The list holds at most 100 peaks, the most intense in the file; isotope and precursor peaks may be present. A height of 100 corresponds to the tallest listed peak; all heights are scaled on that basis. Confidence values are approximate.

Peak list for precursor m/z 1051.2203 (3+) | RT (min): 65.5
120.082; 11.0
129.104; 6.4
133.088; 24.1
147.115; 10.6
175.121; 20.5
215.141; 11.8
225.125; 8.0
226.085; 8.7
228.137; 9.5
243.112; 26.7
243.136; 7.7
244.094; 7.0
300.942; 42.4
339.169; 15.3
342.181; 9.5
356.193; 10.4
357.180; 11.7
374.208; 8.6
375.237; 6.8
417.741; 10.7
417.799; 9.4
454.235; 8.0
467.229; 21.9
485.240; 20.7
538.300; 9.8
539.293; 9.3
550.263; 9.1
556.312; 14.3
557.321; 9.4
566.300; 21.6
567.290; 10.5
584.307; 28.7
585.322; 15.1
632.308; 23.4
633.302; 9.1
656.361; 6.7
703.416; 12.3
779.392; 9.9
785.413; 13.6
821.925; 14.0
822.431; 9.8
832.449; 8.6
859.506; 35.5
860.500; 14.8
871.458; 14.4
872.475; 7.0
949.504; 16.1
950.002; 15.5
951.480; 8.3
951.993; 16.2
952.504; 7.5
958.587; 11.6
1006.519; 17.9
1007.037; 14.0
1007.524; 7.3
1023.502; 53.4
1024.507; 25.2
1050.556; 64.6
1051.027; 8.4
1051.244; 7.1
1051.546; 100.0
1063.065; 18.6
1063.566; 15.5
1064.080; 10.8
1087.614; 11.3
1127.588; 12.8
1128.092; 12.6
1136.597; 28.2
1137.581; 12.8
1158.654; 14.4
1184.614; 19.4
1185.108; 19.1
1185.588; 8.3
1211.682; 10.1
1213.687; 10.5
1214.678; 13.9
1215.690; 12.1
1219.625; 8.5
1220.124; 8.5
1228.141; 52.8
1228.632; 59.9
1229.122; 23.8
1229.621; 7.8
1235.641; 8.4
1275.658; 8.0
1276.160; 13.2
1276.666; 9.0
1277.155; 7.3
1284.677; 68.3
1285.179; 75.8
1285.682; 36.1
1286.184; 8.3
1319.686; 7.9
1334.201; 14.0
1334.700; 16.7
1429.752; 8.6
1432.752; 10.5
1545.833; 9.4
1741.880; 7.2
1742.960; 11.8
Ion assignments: 175.121 y1 +R, 632.308 y6, 1023.502 y9 +PFF, 1136.597 y10 +L, 1235.641 y11 +V, 1429.752 y12 +H[+57.0215], 821.925 y15++ +GGV, 1741.880 y16 +V, 871.458 y16++, 949.504 y18++ +GV, 1006.519 y19++ +N, 1063.065 y20++ +L, 1127.588 y21++ +E, 1184.614 y22++ +N, 1228.141 y23++ +S, 1284.677 y24++ +L, 1334.201 y25++ +V, 243.136 b2 +EL, 357.180 b3 +N, 485.240 b4 +Q, 584.307 b5 +V, 1219.625 y23-NH3++, 1275.658 y24-H2O++, 225.125 b2-H2O, 339.169 b3-H2O, 467.229 b4-H2O, 566.300 b5-H2O, 567.290 b5-NH3, 215.141 a2, 556.312 a5, 226.085 internal NE-H2O, 228.137 internal LN, 243.112 internal NQ, 244.094 internal NE, 342.181 internal NQV, 356.193 internal LNQ, 120.082 F immonium, 822.431 y15++ isotope, 950.002 y18++ isotope, 1024.507 y9 isotope, 1063.566 y20++ isotope, 1128.092 y21++ isotope, 1185.108 y22++ isotope, 1220.124 y23-NH3++ isotope, 1228.632 y23++ isotope, 1276.160 y24-H2O++ isotope, 1276.666 y24-H2O++ 2nd isotope, 1285.179 y24++ isotope, 1285.682 y24++ 2nd isotope, 1286.184 y24++ 3rd isotope, 1334.700 y25++ isotope
Candidate: ELNQVLSNELNGVVGGVH[+57.0215]VLPFFPSTGDR [75%]
Observed mass: 3150.639 Da

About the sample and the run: Sample details: material: bacterial cells; medium: meat simulation medium; time: exponential growth phase. Proteins were subjected to digestion with trypsin. These are HCD spectra acquired on Q Exactive HF-X.